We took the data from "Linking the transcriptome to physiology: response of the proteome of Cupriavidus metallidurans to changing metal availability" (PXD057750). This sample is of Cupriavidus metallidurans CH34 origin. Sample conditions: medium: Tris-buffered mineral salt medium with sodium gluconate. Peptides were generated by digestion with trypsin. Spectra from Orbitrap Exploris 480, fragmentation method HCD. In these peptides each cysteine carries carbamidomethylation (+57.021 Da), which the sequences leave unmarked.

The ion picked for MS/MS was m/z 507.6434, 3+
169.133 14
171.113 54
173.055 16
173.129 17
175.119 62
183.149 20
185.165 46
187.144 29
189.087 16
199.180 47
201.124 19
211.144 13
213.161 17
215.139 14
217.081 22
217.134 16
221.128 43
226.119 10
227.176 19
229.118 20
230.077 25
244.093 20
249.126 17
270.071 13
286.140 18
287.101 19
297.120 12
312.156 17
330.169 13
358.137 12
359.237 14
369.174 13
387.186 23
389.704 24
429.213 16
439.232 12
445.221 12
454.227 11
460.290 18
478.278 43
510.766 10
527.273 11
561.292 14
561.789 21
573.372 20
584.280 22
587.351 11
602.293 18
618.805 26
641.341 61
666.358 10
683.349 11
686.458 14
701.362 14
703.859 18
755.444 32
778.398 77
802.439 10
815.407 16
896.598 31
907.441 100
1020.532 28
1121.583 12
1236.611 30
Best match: AKDNPVPLLIITAR [90%]
PTMs: none
Chemical formula: C69H121N19O19
Mass error: -0.2 ppm
Intensity explained: 11%
Bonds covered: 6 of 13
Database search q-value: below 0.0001
Observed mass: 1519.908 Da
Order not shown by the fragments: A1-N4, P5-V6, P7-L8, I11-A13
Assigned peaks:
- y1, 175.119
- y8, 896.598
- y5, 573.372
- y4, 460.290
- b4, 429.213
- y6, 686.458
Another precursor seems to contribute: IGIDTIEHYGFVR/3 at m/z 507.27, with b2 171.113, y4 478.278, y5 641.341, y6 778.398, y7 907.441, y8 1020.532, y9 1121.583, y10 1236.611